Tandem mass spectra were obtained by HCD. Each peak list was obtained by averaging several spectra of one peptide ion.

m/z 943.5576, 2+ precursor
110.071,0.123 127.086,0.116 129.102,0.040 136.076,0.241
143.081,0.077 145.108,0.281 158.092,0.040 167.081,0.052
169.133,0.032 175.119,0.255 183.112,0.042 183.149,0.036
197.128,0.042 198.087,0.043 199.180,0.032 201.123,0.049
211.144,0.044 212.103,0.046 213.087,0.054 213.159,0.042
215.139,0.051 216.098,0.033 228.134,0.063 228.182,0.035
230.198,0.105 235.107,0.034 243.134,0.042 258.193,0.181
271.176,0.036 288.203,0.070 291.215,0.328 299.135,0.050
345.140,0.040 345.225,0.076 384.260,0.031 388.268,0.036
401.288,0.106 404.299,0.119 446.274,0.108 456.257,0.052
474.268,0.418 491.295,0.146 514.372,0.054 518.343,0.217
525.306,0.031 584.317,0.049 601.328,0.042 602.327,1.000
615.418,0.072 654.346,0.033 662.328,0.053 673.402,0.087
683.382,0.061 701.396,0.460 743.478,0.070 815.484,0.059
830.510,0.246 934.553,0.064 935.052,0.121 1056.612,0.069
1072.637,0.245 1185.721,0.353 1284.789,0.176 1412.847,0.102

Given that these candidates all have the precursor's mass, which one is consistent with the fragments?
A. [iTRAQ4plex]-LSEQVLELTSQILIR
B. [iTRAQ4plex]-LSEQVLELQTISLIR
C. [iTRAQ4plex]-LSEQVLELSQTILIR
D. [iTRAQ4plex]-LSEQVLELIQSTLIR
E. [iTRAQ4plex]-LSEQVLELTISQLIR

[iTRAQ4plex]-LSEQVLELSQTILIR, candidate C.

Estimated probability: 99%
Peak assignments:
  602.327 b4
  701.396 b5
  474.268 b3
  1185.721 y10
  145.108 whole tag
  175.119 y1
  830.510 y7
  1072.637 y9
  258.193 b1
  1284.789 y11
  935.052 prec-17^2
  446.274 a3
  401.288 y3
  230.198 a1
  1412.847 y12
  673.402 a5
  345.225 b2
  615.418 y5
  288.203 y2
  743.478 y6
  1056.612 b8
  934.553 prec-18^2
  228.134 internal-QV
  683.382 b5-18
  514.372 y4
  456.257 b3-18
  215.139 internal-TI
  584.317 b4-18
  201.123 internal-LS
  198.087 internal-SQ-18
  243.134 internal-LE
  183.112 internal-LS-18
  197.128 internal-TI-18
  213.159 internal-VL
  345.140 internal-SEQ
  158.092 y1-17
  271.176 y2-17
  216.098 internal-SQ
  384.260 y3-17